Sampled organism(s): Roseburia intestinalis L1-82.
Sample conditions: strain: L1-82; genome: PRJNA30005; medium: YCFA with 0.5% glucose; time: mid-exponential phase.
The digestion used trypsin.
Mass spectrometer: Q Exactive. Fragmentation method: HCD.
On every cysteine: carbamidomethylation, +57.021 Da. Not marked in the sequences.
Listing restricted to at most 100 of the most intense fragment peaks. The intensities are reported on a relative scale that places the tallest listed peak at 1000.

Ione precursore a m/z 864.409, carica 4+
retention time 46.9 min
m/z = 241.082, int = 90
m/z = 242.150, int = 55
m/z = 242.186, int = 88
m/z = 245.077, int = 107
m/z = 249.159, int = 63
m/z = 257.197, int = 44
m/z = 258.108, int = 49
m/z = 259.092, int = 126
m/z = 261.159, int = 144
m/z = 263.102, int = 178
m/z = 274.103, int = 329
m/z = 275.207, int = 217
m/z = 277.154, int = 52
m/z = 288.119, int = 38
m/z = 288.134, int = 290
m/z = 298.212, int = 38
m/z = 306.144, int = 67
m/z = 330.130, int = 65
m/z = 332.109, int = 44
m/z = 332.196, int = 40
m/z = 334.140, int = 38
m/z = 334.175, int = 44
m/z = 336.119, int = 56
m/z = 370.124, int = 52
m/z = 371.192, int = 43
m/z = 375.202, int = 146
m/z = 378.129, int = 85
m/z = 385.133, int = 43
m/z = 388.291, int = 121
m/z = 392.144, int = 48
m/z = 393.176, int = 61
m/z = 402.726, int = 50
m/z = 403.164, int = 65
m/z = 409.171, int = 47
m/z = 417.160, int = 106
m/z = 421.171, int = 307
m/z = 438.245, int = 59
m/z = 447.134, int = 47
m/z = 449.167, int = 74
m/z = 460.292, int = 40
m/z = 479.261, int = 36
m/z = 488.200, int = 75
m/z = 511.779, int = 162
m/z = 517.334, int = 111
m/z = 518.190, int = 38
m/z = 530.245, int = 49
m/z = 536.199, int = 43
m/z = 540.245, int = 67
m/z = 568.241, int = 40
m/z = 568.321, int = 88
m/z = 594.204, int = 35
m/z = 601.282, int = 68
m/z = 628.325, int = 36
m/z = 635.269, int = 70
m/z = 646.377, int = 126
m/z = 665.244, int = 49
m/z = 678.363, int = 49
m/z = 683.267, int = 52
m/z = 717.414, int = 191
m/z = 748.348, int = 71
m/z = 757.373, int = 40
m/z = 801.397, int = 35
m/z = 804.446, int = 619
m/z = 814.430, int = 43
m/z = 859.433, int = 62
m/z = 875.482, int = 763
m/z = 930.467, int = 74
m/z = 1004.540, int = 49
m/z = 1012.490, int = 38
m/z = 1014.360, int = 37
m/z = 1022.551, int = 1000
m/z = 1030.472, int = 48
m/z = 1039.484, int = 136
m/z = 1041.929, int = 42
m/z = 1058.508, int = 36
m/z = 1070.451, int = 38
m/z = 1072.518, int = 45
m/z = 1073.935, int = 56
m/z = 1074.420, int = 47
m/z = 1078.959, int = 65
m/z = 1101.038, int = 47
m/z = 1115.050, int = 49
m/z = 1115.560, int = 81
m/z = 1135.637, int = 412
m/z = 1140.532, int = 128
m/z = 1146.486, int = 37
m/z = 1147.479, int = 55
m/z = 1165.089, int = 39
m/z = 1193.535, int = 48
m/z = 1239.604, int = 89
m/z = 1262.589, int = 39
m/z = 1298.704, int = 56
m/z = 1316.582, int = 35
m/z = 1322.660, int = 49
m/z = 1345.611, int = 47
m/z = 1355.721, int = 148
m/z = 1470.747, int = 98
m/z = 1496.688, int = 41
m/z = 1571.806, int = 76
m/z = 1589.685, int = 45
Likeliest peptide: FSADFDESDLKLQEEETDGYLFASAEEIKK [50%] / FSADFDESDIKLQEEETDGYLFASAEEIKK [50%]
The I/L forms fit the peaks equally well.
Measured neutral mass: 3453.607 Da
Peak labels under the best match: 241.082: internal EE-H2O | 242.150: internal LQ | 242.186: internal LK | 245.077: internal DE | 249.159: internal YL-CO | 257.197: y2-H2O | 258.108: internal QE | 259.092: internal EE | 263.102: internal DF | 274.103: internal SAD | 275.207: y2 | 277.154: internal YL | 288.119: internal SAE | 288.134: b3-H2O | 306.144: b3 | 330.130: internal AEE | 332.109: internal DES | 334.140: internal ADF | 334.175: internal GYL | 336.119: internal DGY | 371.192: internal LQE | 378.129: internal DFD | 388.291: y3 | 392.144: internal FDE | 393.176: a4 | 402.726: y7++ | 403.164: b4-H2O | 417.160: internal SAEE | 421.171: b4 | 438.245: y8++ | 447.134: internal DESD | 449.167: internal ADFD | 511.779: y9++ | 517.334: y4 | 540.245: a5 | 568.241: b5 | 568.321: y10++ | 646.377: y5 | 678.363: y12++ | 683.267: b6 | 717.414: y6 | 804.446: y7 | 875.482: y8 | 1004.540: y9-H2O | 1014.360: b9 | 1022.551: y9 | 1041.929: b18-NH3++ | 1070.451: b19-NH3++ | 1078.959: b19++ | 1135.637: y10 | 1298.704: y11 | 1355.721: y12 | 1470.747: y13 | 1496.688: b13 | 1571.806: y14
Probably mixed in: LFNIVTPDNAYFGQK, charge 2, m/z 863.95; its peaks: 261.159: b2 | 332.196: y3 | 375.202: b3 | 479.261: y4 | 1039.484: y9 | 1140.532: y10 | 1239.604: y11